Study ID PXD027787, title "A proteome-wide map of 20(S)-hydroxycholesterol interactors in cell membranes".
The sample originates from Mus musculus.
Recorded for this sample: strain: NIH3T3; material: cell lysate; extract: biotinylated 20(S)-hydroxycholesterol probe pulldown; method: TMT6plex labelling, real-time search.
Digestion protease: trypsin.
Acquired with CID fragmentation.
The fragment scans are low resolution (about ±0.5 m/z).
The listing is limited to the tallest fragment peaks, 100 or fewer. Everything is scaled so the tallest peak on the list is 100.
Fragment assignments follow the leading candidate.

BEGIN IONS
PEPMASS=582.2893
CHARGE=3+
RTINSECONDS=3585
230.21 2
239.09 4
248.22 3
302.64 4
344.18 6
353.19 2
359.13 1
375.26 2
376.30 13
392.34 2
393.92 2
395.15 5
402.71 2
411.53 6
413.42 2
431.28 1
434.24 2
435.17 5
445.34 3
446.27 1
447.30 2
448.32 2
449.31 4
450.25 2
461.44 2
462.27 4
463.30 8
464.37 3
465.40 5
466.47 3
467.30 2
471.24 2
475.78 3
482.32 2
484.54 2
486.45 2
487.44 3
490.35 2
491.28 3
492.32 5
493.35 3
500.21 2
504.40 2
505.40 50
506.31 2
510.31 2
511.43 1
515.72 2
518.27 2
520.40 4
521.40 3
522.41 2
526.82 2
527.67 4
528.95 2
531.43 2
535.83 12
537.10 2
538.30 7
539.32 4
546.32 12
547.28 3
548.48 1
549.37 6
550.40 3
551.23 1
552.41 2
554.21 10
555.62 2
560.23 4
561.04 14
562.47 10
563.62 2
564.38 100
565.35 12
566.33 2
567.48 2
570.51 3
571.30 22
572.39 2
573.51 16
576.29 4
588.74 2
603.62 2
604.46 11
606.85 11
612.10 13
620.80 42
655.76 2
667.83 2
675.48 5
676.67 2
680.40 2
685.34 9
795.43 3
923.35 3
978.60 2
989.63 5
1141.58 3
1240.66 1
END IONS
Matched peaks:
- 505.40: y2
- 620.80: b10^2
- 571.30: b9^2
- 612.10: b10-H2O^2
- 376.30: y1
- 535.83: b8^2
- 604.46: y3
- 562.47: b9-H2O^2
- 685.34: b11^2
- 675.48: y4
- 462.27: b7^2
- 795.43: b6
- 1141.58: b9
- 475.78: y6^2
- 487.44: y2-H2O
- 923.35: b7
- 676.67: y4 isotope
- 506.31: y2 isotope
Proposed sequence: WLHNEDQM[Oxidation]AVEK[TMT6plex] (0.99)
Mods: oxidation on M8 and a TMT 6/10/11-plex tag on K12 | Calculated mass: 1743.8453 Da | Precursor error: +0.4 ppm | Explained intensity: 36% | Bond coverage: 6 of 11 | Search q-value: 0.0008 | Protein: Transaldolase (Taldo1, Q93092) | Precursor neutral mass: 1743.846 Da